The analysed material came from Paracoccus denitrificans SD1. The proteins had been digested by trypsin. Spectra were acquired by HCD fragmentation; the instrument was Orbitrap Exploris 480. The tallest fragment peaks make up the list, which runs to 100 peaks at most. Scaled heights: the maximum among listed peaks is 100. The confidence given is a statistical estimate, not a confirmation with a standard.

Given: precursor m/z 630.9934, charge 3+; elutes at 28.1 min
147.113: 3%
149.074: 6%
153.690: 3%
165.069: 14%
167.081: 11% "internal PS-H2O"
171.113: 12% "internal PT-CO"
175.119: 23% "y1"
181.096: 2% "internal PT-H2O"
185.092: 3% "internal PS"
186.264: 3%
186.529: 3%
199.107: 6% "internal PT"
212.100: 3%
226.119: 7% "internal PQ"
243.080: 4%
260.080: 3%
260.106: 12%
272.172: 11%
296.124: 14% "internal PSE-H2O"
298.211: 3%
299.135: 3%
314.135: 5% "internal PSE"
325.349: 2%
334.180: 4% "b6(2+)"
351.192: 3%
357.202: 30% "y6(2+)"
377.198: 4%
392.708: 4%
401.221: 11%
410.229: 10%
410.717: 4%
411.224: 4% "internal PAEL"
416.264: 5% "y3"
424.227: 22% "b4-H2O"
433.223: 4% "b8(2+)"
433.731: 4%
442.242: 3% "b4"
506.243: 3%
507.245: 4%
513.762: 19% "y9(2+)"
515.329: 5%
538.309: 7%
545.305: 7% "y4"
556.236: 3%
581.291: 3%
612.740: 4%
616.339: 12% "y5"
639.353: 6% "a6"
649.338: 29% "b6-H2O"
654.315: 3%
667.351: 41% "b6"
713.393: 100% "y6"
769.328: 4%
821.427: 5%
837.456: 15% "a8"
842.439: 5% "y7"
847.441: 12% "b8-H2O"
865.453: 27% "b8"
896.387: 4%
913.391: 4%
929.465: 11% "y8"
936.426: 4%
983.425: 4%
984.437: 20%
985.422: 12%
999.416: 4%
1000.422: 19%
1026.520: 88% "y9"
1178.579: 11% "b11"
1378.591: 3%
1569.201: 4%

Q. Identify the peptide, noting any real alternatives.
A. EGVRPQPTPSEPAELQR
Probability: 0.99

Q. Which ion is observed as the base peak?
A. Ion: y6. m/z: 713.393. Corresponds to the last 6 residues (PAELQR), charge 1+.